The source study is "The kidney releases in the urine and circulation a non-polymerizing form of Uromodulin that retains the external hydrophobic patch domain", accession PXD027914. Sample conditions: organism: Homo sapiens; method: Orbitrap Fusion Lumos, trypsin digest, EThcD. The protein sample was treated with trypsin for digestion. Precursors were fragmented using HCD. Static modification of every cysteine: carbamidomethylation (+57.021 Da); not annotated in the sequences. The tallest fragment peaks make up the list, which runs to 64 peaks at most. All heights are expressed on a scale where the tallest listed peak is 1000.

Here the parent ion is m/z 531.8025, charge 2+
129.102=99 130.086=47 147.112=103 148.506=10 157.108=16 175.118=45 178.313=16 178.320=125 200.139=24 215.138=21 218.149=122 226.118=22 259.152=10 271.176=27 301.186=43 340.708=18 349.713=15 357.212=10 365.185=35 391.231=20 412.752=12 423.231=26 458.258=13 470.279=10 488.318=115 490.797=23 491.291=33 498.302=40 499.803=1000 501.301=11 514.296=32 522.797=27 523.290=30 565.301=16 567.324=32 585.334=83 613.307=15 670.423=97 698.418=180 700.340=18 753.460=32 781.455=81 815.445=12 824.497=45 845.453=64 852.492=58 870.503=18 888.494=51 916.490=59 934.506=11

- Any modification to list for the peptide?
  Yes, the peptide bears oxidation on M7.

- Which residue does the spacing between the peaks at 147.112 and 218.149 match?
  Subtraction gives 71.037, which matches the residue mass of alanine (A) (71.037).

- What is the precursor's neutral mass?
  M = (m/z − 1.00728) × 2 = 1061.590 Da.

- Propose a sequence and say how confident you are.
  RELVSIM[Oxidation]AK (prob. 0.99)

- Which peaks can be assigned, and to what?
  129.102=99[y1-H2O] 130.086=47[y1-NH3] 147.112=103[y1] 148.506=10[unknown] 157.108=16[unknown] 175.118=45[unknown] 178.313=16[unknown] 178.320=125[unknown] 200.139=24[y2-H2O] 215.138=21[unknown] 218.149=122[y2] 226.118=22[unknown] 259.152=10[unknown] 271.176=27[unknown] 301.186=43[y3-CH4SO] 340.708=18[b6-H2O^2] 349.713=15[b6^2] 357.212=10[unknown] 365.185=35[y3] 391.231=20[unknown] 412.752=12[unknown] 423.231=26[b7^2] 458.258=13[unknown] 470.279=10[unknown] 488.318=115[unknown] 490.797=23[unknown] 491.291=33[unknown] 498.302=40[b4] 499.803=1000[parent-CH4SO^2] 501.301=11[y5-CH4SO] 514.296=32[unknown] 522.797=27[parent-H2O^2] 523.290=30[parent-NH3^2] 565.301=16[y5] 567.324=32[b5-H2O] 585.334=83[b5] 613.307=15[unknown] 670.423=97[a6] 698.418=180[b6] 700.340=18[unknown] 753.460=32[unknown] 781.455=81[b7-CH4SO] 815.445=12[unknown] 824.497=45[unknown] 845.453=64[b7] 852.492=58[b8-CH4SO] 870.503=18[unknown] 888.494=51[a8] 916.490=59[b8] 934.506=11[unknown]